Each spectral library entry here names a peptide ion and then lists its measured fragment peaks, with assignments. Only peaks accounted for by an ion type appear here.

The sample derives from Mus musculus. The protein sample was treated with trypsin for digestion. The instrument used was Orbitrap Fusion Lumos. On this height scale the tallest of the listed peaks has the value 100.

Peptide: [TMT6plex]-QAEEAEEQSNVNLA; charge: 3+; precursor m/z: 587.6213
102.055 <28> immonium E; 200.139 <7> int NL-CO; 201.086 <10> int AE; 202.082 <12> int SN; 203.139 <10> y2;
214.118 <8> int NV; 228.134 <6> int NL; 230.170 <16> whole tag; 241.081 <13> int EE-H2O; 259.092 <9> int EE;
358.228 <16> b1; 429.265 <26> b2; 558.308 <50> b3; 659.356 <13> a4; 687.351 <100> b4;
730.392 <7> a5; 740.377 <6> b5-H2O; 758.388 <72> b5; 859.435 <7> a6; 887.430 <67> b6;
1016.472 <31> b7; 1144.531 <12> b8
Confidence: confident, 99%

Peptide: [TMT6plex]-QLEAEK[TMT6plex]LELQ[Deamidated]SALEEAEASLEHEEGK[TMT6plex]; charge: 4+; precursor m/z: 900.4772
102.055 <19> immonium E; 110.071 <49> immonium H; 230.170 <93> whole tag; 267.109 <20> int EH; 358.229 <28> b1;
376.276 <54> y1; 414.724 <69> y5 2+; 433.297 <55> y2; 562.340 <100> y3; 579.350 <32> b6 2+;
600.355 <22> b3; 635.892 <23> b7 2+; 691.385 <100> y4; 700.414 <69> b8 2+; 756.956 <51> b9 2+;
821.477 <65> b10 2+; 828.441 <82> y5; 855.989 <29> b11-H2O 2+; 864.993 <57> b11 2+; 891.507 <43> b12-H2O 2+;
895.975 <52> p-H2O 4+; 896.228 <34> p-NH3 4+; 957.053 <68> b13 2+; 957.483 <50> y6; 1021.575 <66> b14 2+;
1086.097 <84> b15 2+; 1121.615 <34> b16 2+; 1157.600 <25> y8; 1186.137 <40> b17 2+; 1221.654 <20> b18 2+;
1256.166 <26> b19-H2O 2+; 1386.233 <20> b21 2+
Confidence: confident, 98%

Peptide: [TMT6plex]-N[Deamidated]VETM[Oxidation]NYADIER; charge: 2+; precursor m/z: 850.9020
136.075 <2> immonium Y; 175.119 <10> y1; 230.170 <10> whole tag; 345.197 <12> b1; 416.270 <6> a2;
417.245 <16> y3; 444.265 <6> b2; 545.313 <2> a3; 573.307 <8> b3; 646.360 <3> a4;
674.355 <3> b4; 757.392 <3> b5-CH4SO; 818.903 <100> p-CH4SO 2+; 841.898 <2> p-H2O 2+; 871.435 <5> b6-CH4SO;
880.415 <2> y7; 963.452 <2> y8-CH4SO; 1034.498 <3> b7-CH4SO; 1064.499 <5> y9-CH4SO; 1105.535 <2> b8-CH4SO;
1193.541 <4> y10-CH4SO; 1220.560 <11> b9-CH4SO; 1284.561 <2> b9; 1292.608 <8> y11-CH4SO; 1462.683 <2> b11-CH4SO
Confidence: confident, 99%

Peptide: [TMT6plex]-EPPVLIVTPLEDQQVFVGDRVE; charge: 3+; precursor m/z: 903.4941
102.055 <5> immonium E; 120.080 <21> immonium F; 183.149 <11> int PL-CO; 201.123 <8> int VT; 211.144 <7> int PL;
230.170 <20> whole tag; 244.092 <5> int DQ; 340.186 <10> int PLE; 359.212 <23> b1; 407.264 <9> int PPVL;
455.213 <9> int PLED; 456.265 <10> b2; 520.348 <6> int PPVLI; 624.391 <6> a4; 652.386 <58> b4;
737.476 <9> a5; 765.469 <100> b5; 878.553 <42> b6; 977.621 <17> b7; 1048.540 <9> y9;
1060.656 <5> b8-H2O; 1078.669 <18> b8; 1159.573 <6> y10-NH3; 1176.598 <14> y10; 1291.624 <11> y11;
1420.667 <10> y12; 1630.804 <23> y14; 1631.806 <31> y14 M+1
Confidence: confident, 99%

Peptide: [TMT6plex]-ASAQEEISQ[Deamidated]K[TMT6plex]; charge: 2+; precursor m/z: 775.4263
230.170 <100> whole tag; 273.212 <16> a1; 301.207 <27> b1; 360.244 <6> a2; 376.276 <46> y1;
388.239 <18> b2; 431.281 <8> a3; 459.276 <17> b3; 505.318 <13> y2; 559.339 <6> a4;
587.335 <20> b4; 592.350 <38> y3; 688.383 <8> a5; 705.434 <23> y4; 716.378 <23> b5;
766.422 <40> p-H2O 2+; 817.425 <7> a6; 834.477 <21> y5; 845.419 <40> b6; 958.503 <23> b7;
963.516 <18> y6; 1045.536 <10> b8; 1091.578 <13> y7; 1162.613 <11> y8; 1174.577 <15> b9;
1249.646 <24> y9
Confidence: confident, 99%